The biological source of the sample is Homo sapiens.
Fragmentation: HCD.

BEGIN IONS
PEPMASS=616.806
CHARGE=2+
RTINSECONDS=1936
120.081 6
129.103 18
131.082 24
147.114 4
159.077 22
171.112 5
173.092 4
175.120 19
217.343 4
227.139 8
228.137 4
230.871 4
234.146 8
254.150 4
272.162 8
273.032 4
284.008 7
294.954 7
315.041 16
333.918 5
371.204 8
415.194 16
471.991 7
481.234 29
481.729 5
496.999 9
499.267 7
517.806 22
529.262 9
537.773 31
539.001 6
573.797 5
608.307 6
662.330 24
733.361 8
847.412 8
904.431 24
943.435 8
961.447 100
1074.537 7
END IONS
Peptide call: SAIGGNAYQHSK, probability 0.99
Formula: C52H81N17O18
Calculated monoisotopic mass: 1231.5945 Da
Intensity explained: 69%
Organism: Homo sapiens
Residues the ladder does not order: S1-A2
Annotated peaks:
  961.447 y9
  537.773 y10(2+)
  481.234 y9(2+)
  662.330 y5
  904.431 y8
  131.082 a2
  159.077 b2
  129.103 y1-H2O
  529.262 y10-NH3(2+)
  847.412 y7
  272.162 b3
  234.146 y2
  733.361 y6
  943.435 y9-H2O
  371.204 y3
  499.267 y4
  1074.537 y10
  171.112 IG internal
  254.150 b3-H2O
  147.114 y1
  228.137 IGG internal